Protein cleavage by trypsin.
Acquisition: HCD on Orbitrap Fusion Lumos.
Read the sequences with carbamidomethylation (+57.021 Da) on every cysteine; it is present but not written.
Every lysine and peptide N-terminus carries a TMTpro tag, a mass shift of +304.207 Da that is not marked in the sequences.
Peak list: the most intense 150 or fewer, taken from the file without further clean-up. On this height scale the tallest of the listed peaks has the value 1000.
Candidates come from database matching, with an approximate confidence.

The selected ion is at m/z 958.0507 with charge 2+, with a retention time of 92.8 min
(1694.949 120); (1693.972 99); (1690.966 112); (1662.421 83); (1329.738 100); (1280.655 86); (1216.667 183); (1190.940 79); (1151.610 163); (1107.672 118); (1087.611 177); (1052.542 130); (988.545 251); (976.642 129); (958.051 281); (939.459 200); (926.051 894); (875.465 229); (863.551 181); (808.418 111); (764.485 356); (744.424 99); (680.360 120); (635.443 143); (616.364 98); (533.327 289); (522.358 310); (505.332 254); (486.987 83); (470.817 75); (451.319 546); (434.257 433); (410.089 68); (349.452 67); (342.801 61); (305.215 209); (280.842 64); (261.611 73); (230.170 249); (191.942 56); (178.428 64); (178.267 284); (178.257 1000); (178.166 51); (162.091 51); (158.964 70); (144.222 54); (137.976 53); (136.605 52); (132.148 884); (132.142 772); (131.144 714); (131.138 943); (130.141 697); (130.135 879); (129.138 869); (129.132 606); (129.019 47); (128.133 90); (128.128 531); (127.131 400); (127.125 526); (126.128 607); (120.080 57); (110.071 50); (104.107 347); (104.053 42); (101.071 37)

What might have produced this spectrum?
{"EVM[+15.9949]QMLVELAK": 0.99}

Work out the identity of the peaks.
451.319 [y1 +K]; 522.358 [y2 +A]; 635.443 [y3 +L]; 764.485 [y4 +E]; 863.551 [y5 +V]; 976.642 [y6 +L]; 1107.672 [y7 +M]; 434.257 [b1 +E]; 533.327 [b2 +V]; 680.360 [b3 +M[+15.9949]]; 808.418 [b4 +Q]; 939.459 [b5 +M]; 1052.542 [b6 +L]; 1151.610 [b7 +V]; 1280.655 [b8 +E]; 616.364 [b3-CH4SO]; 744.424 [b4-CH4SO]; 875.465 [b5-CH4SO]; 988.545 [b6-CH4SO]; 1087.611 [b7-CH4SO]; 1329.738 [b9-CH4SO]; 505.332 [a2]; 926.051 [prec-CH4SO^2]; 958.051 [prec^2]; 101.071 [imm Q]; 104.053 [imm M]; 305.215 [tag ion]; 126.128 [tag reporter]; 127.125 [tag reporter]; 127.131 [tag reporter]; 128.128 [tag reporter]; 128.133 [tag reporter]; 129.132 [tag reporter]; 129.138 [tag reporter]; 130.135 [tag reporter]; 130.141 [tag reporter]; 131.138 [tag reporter]; 131.144 [tag reporter]; 132.142 [tag reporter]; 132.148 [tag reporter]

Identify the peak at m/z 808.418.
The peak at m/z 808.418 is b4: the first 4 residues (EVMQ), charge 1+.

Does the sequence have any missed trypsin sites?
The peptide contains none.

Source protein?
Glucose-6-phosphate isomerase (Gpi, P06745), residues 63 to 73; it is shared, with other genes numbering 1.

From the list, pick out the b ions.
b1, b2, b3, b4, b5, b6, b7 and b8.